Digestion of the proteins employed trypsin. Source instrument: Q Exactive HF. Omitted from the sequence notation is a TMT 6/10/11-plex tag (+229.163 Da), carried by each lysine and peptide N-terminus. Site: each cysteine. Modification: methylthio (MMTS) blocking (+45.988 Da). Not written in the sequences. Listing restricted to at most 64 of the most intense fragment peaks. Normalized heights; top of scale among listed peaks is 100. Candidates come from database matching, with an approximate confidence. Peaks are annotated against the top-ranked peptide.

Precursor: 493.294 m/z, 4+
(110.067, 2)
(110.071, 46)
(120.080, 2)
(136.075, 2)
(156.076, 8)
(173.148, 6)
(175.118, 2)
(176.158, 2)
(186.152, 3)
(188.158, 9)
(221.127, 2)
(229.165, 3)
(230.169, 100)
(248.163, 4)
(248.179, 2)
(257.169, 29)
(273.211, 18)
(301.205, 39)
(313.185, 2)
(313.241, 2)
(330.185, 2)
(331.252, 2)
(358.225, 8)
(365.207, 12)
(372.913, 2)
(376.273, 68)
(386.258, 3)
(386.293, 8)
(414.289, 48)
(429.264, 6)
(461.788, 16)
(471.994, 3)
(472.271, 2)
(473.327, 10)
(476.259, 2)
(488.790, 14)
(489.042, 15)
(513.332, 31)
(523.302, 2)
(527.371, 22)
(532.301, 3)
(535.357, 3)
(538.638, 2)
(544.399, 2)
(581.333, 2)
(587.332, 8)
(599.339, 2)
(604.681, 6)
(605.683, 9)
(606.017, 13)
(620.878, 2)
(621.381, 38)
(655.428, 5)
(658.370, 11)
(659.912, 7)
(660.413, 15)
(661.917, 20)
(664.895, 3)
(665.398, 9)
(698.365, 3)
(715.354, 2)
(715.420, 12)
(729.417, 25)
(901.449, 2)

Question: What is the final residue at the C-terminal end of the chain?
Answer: K, that is, lysine.

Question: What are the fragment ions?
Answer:
376.273 → y1
513.332 → y2
257.169 → y2++
365.207 → y4++
901.449 → y6
658.370 → y8++
301.205 → b1
414.289 → b2
527.371 → b3
655.428 → b4
535.357 → b6++
621.381 → b8++
664.895 → b9++
532.301 → b11+++
273.211 → a1
386.293 → a2
488.790 → precursor-H2O++++
489.042 → precursor-NH3++++
587.332 → int. GKGD
110.071 → immonium H
230.169 → intact tag

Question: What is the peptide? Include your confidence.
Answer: ALLQGKGDSEHK
P(correct): 99%

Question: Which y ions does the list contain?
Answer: y1, y2, y4, y6 and y8.

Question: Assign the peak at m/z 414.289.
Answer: The m/z 414.289 peak is b2, meaning the first 2 residues (AL), charge 1+.

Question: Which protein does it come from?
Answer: Myosin-9 (Myh9, Q8VDD5, Mus musculus), residues 1235 to 1246; it is shared, with other genes numbering 1.